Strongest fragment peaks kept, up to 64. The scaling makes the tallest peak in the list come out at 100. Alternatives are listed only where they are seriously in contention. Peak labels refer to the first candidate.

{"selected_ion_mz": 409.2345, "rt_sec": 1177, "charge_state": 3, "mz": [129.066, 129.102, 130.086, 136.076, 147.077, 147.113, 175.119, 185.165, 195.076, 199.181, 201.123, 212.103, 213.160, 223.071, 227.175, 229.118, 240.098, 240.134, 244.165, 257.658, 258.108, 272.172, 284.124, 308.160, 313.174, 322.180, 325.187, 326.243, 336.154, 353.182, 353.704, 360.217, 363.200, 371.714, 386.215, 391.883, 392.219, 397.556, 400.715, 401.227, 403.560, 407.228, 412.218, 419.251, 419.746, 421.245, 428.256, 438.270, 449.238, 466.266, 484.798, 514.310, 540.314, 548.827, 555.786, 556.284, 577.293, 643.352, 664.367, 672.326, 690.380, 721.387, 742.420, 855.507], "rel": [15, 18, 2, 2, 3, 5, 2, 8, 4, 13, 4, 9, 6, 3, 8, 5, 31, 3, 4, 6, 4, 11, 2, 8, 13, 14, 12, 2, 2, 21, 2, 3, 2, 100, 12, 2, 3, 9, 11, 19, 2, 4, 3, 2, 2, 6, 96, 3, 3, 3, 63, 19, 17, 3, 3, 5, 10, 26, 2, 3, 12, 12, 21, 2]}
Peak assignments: y1+ at 175.119, int. IV-CO at 185.165, int. II-CO at 199.181, int. VE-CO at 201.123, int. NP at 212.103, int. IV at 213.160, int. II at 227.175, int. VE at 229.118, b2-H2O+ at 240.098, y4++ at 257.658, b2+ at 258.108, y2+ at 272.172, y5-H2O++ at 313.174, y5++ at 322.180, int. IIV at 326.243, b3-H2O+ at 353.182, y6-NH3++ at 363.200, y6++ at 371.714, y3+ at 386.215, prec-NH3+++ at 403.560, y7-H2O++ at 419.251, y7-NH3++ at 419.746, y7++ at 428.256, b4-H2O+ at 466.266, y8++ at 484.798, y4+ at 514.310, y9-NH3++ at 540.314, y9++ at 548.827, y5+ at 643.352, y6+ at 742.420, y7+ at 855.507
Proposed peptide: EQIIVEKNPR
Confidence: 0.99
Modified residues: none | Mass error: -0.8 ppm | Matched intensity: 73% | Bonds covered: 9 of 9 | Measured neutral mass: 1224.682 Da | Order not shown by the fragments: none

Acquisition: The sample: run type: standard. MS2 fragmentation method: HCD. Sample: chemically synthesised peptides.